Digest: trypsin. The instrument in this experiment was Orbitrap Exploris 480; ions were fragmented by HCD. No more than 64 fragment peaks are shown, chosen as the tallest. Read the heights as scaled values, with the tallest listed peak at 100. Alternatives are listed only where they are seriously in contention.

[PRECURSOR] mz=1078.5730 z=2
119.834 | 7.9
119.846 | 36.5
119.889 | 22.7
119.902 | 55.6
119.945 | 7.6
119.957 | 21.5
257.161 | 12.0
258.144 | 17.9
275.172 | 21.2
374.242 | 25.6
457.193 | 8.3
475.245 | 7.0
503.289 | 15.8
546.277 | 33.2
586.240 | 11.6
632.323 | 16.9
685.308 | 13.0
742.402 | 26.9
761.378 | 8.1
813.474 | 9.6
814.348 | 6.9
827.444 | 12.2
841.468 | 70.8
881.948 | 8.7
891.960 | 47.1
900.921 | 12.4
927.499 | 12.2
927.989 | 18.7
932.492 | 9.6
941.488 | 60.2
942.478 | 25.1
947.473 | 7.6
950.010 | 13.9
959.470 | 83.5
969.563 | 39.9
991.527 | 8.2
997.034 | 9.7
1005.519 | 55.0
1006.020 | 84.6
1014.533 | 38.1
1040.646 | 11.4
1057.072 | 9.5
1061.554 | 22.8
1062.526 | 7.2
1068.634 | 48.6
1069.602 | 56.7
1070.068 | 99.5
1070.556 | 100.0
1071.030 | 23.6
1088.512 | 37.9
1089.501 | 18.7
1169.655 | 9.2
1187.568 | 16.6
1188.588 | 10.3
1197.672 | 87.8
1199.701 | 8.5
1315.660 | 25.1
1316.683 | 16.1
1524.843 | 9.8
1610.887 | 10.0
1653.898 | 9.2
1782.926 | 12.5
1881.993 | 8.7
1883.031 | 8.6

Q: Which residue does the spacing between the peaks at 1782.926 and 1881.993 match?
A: Spacing 99.067 -> valine (V), residue mass 99.068.

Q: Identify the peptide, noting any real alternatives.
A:
#1 GRFNAPVVKVEPTEEEVQK, 99%

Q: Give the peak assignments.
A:
275.172: y2
374.242: y3
503.289: y4
632.323: y5
761.378: y6
959.470: y8
1088.512: y9
1187.568: y10
1315.660: y11
1610.887: y14
475.245: b4
546.277: b5
742.402: b7
841.468: b8
969.563: b9
1068.634: b10
1197.672: b11
1524.843: b14
827.444: b15²⁺
1782.926: b16
891.960: b16²⁺
1881.993: b17
941.488: b17²⁺
1005.519: b18²⁺
257.161: y2-H2O
258.144: y2-NH3
932.492: b17-H2O²⁺
813.474: a8
1040.646: a10
1070.068: p-NH3²⁺
457.193: internal EPTE
586.240: internal PTEEE
685.308: internal PTEEEV
1006.020: b18²⁺ isotope

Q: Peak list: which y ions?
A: y2, y3, y4, y5, y6, y8, y9, y10, y11 and y14.

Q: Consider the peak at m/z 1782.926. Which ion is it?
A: What appears at m/z 1782.926 is b16, namely the first 16 residues (GRFNAPVVKVEPTEEE), charge 1+.